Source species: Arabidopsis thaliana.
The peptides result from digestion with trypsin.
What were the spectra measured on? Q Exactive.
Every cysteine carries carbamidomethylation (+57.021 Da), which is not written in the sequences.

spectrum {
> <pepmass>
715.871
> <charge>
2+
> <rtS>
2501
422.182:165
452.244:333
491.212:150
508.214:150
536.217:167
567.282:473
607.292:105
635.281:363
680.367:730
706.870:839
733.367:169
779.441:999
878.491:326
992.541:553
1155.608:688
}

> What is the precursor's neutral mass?
The calculation (m/z − 1.00728) × 2 returns 1429.727 Da.

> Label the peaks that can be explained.
y7 at 779.441, prec-H2O^2 at 706.870, y6 at 680.367, y10 at 1155.608, y9 at 992.541, y5 at 567.282, b5-NH3 at 635.281, y4 at 452.244, y8 at 878.491, b6-H2O at 733.367, b4-NH3 at 536.217

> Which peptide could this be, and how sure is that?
{"QFYNVVIDTFGK": "secure"}

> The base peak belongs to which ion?
The peak at m/z 779.441 is y7: the last 7 residues (VIDTFGK), charge 1+.

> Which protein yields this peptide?
Pentatricopeptide repeat-containing protein At5g42310, chloroplastic (CRP1, Q8L844), residues 445 to 456; number of other genes with the same peptide: 3.

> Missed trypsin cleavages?
None were missed.